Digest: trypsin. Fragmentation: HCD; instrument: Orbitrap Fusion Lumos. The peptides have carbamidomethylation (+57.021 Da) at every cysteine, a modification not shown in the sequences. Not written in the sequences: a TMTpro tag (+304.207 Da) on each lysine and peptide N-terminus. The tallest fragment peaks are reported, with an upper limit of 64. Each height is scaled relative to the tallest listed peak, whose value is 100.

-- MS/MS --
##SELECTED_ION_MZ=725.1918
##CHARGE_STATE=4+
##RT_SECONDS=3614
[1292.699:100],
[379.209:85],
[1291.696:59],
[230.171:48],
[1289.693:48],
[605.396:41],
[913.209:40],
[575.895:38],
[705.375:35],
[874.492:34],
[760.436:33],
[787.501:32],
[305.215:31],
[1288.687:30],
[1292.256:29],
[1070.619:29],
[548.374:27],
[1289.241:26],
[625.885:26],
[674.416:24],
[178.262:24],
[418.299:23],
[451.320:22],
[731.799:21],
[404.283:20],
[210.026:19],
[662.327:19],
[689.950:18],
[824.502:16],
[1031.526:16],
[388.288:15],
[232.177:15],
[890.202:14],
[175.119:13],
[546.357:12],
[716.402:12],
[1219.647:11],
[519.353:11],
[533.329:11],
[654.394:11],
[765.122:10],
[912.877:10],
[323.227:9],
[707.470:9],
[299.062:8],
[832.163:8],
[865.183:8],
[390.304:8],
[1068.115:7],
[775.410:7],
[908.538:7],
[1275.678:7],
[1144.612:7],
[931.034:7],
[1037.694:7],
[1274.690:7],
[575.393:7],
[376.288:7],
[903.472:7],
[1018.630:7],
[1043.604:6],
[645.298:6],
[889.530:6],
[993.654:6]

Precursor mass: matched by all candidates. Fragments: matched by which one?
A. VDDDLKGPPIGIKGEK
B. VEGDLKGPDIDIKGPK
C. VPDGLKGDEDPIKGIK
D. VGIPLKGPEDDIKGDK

B, that is, VEGDLKGPDIDIKGPK. Matched b and y ions per candidate: 3 for A, 19 for B, 5 for C and 3 for D.

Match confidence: confident
Fragment annotation:
mz,ion
605.40,y3
575.90,y5^2
705.38,b4
874.49,b11^2
760.44,b9^2
305.22,tag ion
548.37,y2
625.89,b6^2
451.32,y1
731.80,y12^3
404.28,b1
689.95,y7^2
824.50,y10^2
519.35,y4^2
533.33,b2
654.39,b7^2
765.12,b13^3
832.16,y15^3
931.03,b12^2
1037.69,y4
376.29,a1